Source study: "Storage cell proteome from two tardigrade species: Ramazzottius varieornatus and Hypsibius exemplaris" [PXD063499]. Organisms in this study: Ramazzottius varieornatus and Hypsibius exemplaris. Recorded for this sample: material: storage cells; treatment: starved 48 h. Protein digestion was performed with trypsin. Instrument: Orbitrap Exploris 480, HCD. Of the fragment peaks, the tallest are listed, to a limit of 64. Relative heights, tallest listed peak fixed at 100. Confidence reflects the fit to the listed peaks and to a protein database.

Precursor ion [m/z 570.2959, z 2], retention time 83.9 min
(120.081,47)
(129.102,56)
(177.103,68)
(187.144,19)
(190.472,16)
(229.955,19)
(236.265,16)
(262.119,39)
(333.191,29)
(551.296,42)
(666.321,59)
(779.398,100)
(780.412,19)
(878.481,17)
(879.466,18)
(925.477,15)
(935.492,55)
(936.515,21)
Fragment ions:
y4: 551.296
y5: 666.321
y6: 779.398
y7: 878.481
y8: 935.492
b3: 262.119
a2: 177.103
F immonium: 120.081
Rank 1: GFGVLDVNYR
Confidence: 0.99
Modifications: none | Elemental formula: C52H78N14O15 | Share of listed intensity explained: 65% | Bond coverage: 5 of 9 | Order taken from the database: G1-F2, V7-R10